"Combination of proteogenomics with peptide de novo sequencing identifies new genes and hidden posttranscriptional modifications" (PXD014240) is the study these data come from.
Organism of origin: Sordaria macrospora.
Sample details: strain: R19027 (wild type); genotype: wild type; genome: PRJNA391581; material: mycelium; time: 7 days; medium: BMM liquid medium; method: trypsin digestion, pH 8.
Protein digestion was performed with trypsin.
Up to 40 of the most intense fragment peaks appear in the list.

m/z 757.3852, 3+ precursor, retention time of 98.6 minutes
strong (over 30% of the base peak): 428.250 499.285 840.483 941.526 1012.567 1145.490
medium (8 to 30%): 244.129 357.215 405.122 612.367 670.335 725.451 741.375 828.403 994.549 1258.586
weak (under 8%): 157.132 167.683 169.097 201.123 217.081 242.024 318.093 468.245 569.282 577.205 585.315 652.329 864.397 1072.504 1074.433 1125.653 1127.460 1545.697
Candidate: APPTTTTASSDDLATDILAALD[Dehydrated]K, highly likely
Mods: dehydration on D22; Formula: C97H160N24O38; Mass error: +0.5 ppm; Bond coverage: 16 of 22; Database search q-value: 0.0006; Organism: Sordaria macrospora; Measured neutral mass: 2269.134 Da; Order not fixed by the main ion series: A1-P2, P3-T5, S10-D12, D22-K23
Interpreted peaks:
1145.490 → b12
941.526 → y9
1012.567 → y10
499.285 → y5
840.483 → y8
428.250 → y4
612.367 → y6
357.215 → y3
725.451 → y7
244.129 → y2
741.375 → b8
994.549 → y10-H2O
670.335 → b7
1258.586 → b13
828.403 → b9
405.122 → internal SSDD
1545.697 → b16
1125.653 → y11
169.097 → b2
652.329 → b7-H2O
569.282 → b6
318.093 → internal SDD
468.245 → b5
217.081 → internal TD